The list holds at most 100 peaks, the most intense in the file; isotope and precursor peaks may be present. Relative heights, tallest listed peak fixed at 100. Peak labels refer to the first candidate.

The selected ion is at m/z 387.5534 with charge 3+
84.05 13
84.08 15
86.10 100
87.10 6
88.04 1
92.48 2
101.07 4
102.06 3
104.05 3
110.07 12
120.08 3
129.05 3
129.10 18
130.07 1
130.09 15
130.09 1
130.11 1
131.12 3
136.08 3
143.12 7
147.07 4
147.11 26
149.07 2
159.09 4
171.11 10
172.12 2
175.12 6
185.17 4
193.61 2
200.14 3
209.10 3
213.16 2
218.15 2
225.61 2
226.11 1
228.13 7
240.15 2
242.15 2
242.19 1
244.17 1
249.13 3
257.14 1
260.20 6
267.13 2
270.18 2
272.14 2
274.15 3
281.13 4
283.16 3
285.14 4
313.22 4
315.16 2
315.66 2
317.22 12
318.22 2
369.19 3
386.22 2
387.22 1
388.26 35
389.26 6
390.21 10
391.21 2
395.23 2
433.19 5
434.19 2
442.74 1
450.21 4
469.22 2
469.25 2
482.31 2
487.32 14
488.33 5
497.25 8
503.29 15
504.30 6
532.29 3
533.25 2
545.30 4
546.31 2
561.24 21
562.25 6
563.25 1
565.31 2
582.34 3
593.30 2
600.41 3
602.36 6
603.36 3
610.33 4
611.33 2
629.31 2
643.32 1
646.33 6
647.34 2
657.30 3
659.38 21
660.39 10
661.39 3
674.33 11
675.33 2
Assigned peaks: 147.11 y1 +K, 260.20 y2 +L, 317.22 y3 +G, 487.32 y5 +VA, 244.17 y5++, 600.41 y6 +L, 433.19 b3 +M(+15.99)RE, 561.24 b4 +Q, 281.13 b4++, 674.33 b5 +L, 129.10 y1-H2O, 130.09 y1-NH3, 242.19 y2-H2O, 240.15 b2-CH4SO, 369.19 b3-CH4SO, 497.25 b4-CH4SO, 610.33 b5-CH4SO, 657.30 b5-NH3, 533.25 a4, 646.33 a5, 143.12 VA-CO internal, 171.11 VA internal, 185.17 LV-CO internal, 213.16 LV internal, 228.13 VAG internal, 242.15 QL internal, 84.05 immonium E-H2O, 84.08 immonium K-NH3, 86.10 immonium L/I, 101.07 immonium Q, 102.06 immonium E, 104.05 immonium M, 87.10 immonium L/I isotope, 172.12 VA internal isotope, 318.22 y3 isotope, 434.19 b3 isotope, 488.33 y5 isotope, 562.25 b4 isotope, 611.33 b5-CH4SO isotope, 647.34 a5 isotope, 675.33 b5 isotope
Suggested sequence: M(+15.99)REQLVAGLK, 0.99
Calculated monoisotopic mass: 1159.6383 Da
Matched intensity: 60%
Bonds covered: 6 of 9
Source protein: Aspartate aminotransferase (LOC127351628, A0A8C4EX40)
Precursor neutral mass: 1159.638 Da

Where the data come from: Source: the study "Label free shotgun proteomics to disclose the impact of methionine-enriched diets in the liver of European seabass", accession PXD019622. The sample was obtained from Dicentrarchus labrax. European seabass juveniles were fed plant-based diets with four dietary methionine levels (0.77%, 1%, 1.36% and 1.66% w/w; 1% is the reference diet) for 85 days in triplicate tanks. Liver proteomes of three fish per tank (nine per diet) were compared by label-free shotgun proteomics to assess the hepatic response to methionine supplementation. Conditions of this sample: material: liver; time: 85 days of feeding. Digestion of the proteins employed trypsin. Acquired on Q Exactive.